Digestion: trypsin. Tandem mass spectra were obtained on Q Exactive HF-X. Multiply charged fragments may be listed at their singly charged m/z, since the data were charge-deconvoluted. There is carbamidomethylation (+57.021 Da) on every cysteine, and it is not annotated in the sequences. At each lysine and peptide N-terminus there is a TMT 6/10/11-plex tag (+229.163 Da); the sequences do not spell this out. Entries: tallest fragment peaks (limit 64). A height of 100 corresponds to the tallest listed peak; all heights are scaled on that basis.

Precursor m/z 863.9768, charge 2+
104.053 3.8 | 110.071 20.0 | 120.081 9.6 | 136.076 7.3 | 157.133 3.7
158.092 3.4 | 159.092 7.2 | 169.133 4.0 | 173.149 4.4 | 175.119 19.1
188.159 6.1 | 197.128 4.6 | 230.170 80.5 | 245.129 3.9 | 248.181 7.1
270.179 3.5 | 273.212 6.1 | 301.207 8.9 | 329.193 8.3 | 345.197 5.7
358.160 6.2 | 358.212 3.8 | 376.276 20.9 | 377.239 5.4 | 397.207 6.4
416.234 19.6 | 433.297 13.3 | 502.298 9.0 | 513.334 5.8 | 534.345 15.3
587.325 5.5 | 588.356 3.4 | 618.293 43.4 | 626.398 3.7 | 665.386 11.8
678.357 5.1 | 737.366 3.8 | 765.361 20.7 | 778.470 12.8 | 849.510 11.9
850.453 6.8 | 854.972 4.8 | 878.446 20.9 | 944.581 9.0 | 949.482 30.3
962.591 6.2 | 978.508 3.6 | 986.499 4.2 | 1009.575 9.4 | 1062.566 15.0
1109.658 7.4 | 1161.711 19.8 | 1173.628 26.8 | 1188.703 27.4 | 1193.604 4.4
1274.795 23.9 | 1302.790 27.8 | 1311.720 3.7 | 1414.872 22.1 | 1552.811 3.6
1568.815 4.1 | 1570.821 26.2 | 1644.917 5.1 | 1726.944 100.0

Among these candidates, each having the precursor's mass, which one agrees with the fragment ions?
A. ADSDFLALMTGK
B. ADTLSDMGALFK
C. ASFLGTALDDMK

ADSDFLALMTGK, candidate A. A count of matched b and y ions gives 17 for A, 4 for B and 4 for C.

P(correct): 99%
Matched peaks:
immonium M	104.053
immonium F	120.081
cleaved tag	230.170
a1	273.212
b1	301.207
y1	376.276
b2	416.234
y2	433.297
y3	534.345
b4	618.293
y4	665.386
a5	737.366
b5	765.361
y5	778.470
y6	849.510
a6	850.453
precursor-H2O^2+	854.972
b6	878.446
y7-H2O	944.581
b7	949.482
y7	962.591
b8	1062.566
y8	1109.658
b9	1193.604
y10	1311.720
precursor	1726.944